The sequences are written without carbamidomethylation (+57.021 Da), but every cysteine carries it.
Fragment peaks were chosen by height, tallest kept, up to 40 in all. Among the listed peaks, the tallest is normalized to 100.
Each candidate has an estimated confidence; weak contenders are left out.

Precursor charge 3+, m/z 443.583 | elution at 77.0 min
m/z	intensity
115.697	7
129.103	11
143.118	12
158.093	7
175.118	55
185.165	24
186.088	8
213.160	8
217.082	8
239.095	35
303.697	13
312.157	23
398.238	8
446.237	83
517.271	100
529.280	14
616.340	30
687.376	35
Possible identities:
- LVANMLAVAGVDR: 0.99
Modifications: none | Monoisotopic mass: 1327.7282 Da | Matched intensity: 78% | Bond coverage: 8 of 12 | From protein: Ribose-phosphate pyrophosphokinase 1 (prs1, Q8DWM2) | Residues: 113-125 | Organism: Streptococcus mutans
Ion assignments:
- 175.118: y1
- 446.237: y4
- 517.271: y5
- 616.340: y6
- 687.376: y7
- 213.160: b2
- 398.238: b4
- 529.280: b5
- 158.093: y1-NH3
- 185.165: a2
- 186.088: int(AN)

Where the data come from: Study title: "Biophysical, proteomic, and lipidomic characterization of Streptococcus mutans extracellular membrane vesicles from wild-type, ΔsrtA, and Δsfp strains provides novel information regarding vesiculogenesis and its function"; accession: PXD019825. Sample organism: Streptococcus mutans serotype C. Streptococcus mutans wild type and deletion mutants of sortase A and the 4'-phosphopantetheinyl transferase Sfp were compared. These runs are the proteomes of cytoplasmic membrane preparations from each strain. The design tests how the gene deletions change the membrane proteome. Sample details: material: cytoplasmic membrane; medium: Terleckyj defined medium; genotype: sfp deletion. Digestion: trypsin. Tandem mass spectra were obtained on Q Exactive HF.